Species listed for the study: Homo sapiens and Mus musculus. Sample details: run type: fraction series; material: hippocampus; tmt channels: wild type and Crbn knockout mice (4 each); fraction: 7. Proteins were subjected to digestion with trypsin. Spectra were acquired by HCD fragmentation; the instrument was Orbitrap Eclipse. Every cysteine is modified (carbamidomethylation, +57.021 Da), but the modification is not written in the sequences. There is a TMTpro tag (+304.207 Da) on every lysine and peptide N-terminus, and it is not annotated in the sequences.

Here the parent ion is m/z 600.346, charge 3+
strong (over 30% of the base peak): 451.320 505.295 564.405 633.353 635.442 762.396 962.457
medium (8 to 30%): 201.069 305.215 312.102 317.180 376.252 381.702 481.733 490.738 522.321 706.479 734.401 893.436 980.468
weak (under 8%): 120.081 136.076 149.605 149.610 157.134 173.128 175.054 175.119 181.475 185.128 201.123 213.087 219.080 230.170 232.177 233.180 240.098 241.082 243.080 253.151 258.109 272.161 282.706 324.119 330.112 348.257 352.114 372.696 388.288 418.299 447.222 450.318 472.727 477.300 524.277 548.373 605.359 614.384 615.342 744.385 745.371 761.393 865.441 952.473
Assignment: AEQEMSLAALK
Posterior probability: 99%
Elemental formula: C66[13C]14H137N15[15N]4O24S | Calculated monoisotopic mass: 1798.0156 Da | Share of listed intensity explained: 79% | Cleavages seen: 10 of 10 | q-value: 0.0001 | Organism: Mus musculus | Observed mass: 1798.016 Da
Peaks accounted for: y1+ (451.32), y2+ (564.41), y2++ (282.71), y3+ (635.44), y4+ (706.48), b1+ (376.25), b2+ (505.30), b3+ (633.35), b4+ (762.40), b5+ (893.44), b6+ (980.47), b3-H2O+ (615.34), b4-H2O+ (744.39), b4-NH3+ (745.37), b6-H2O+ (962.46), a1+ (348.26), a2+ (477.30), a3+ (605.36), a4+ (734.40), a5+ (865.44), a6+ (952.47), internal-LA-CO (157.13), internal-SL-CO (173.13), internal-LA (185.13), internal-MS-H2O (201.07), internal-SL (201.12), internal-MS (219.08), internal-EQ-H2O (240.10), internal-EQ (258.11), internal-SLA (272.16), cleaved tag (305.22)